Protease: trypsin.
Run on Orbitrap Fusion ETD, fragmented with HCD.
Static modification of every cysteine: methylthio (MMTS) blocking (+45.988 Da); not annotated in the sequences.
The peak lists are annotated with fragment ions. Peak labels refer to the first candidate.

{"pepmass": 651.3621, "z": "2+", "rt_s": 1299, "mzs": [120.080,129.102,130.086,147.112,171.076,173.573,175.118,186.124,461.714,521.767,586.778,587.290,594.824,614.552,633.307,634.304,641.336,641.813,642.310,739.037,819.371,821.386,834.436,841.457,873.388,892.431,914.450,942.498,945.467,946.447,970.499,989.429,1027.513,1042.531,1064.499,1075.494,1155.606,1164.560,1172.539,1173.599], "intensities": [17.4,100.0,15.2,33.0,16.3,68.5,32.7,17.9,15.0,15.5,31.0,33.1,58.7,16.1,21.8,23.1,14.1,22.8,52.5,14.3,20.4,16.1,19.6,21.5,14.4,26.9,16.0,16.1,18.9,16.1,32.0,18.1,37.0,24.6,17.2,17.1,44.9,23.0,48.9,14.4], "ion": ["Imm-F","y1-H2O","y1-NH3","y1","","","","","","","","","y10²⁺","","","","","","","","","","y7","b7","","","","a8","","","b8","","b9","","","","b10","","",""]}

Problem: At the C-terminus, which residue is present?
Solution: Lysine, K.

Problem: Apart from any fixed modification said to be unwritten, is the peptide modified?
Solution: No, none.

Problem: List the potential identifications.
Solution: IPTRPFEEGKK, probability 99%

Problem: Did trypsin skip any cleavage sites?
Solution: Yes, 1; the enzyme did not cut after K10.